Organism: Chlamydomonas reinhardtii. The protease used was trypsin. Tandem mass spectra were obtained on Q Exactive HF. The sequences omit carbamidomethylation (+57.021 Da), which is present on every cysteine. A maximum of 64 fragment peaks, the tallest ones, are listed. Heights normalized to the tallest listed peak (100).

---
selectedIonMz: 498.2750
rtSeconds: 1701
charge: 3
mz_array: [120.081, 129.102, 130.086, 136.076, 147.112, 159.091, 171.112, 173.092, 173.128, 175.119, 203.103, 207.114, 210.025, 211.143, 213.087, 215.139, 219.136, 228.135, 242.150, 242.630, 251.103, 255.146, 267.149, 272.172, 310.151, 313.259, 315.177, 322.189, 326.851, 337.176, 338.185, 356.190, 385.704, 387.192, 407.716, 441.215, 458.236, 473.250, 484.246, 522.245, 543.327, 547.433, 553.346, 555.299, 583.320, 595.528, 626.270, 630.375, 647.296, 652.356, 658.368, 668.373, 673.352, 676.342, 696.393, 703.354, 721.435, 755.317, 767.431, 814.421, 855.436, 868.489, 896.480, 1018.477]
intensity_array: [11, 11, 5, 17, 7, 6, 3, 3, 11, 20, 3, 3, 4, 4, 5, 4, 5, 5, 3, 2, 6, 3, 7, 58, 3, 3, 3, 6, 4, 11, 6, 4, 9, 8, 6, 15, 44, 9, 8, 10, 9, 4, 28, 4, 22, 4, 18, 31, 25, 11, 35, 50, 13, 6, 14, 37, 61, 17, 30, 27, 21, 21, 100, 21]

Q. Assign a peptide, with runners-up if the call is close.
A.
1) TERPVLAEIPDPR (99%)

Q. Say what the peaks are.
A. y1 = 175.119 | a2 = 203.103 | b2-H2O = 213.087 | b4(2+) = 242.630 | y2-NH3 = 255.146 | y2 = 272.172 | b3 = 387.192 | b4 = 484.246 | b5 = 583.320 | b6 = 696.393 | b7 = 767.431 | a8 = 868.489 | b8 = 896.480

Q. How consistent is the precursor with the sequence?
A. The m/z calculates to 498.2755, so the error is -0.9 ppm.

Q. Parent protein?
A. Importin N-terminal domain-containing protein (CHLRE_16g685901v5, A0A2K3CUQ9), residues 919 to 931.

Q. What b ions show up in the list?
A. b3, b4, b5, b6, b7 and b8.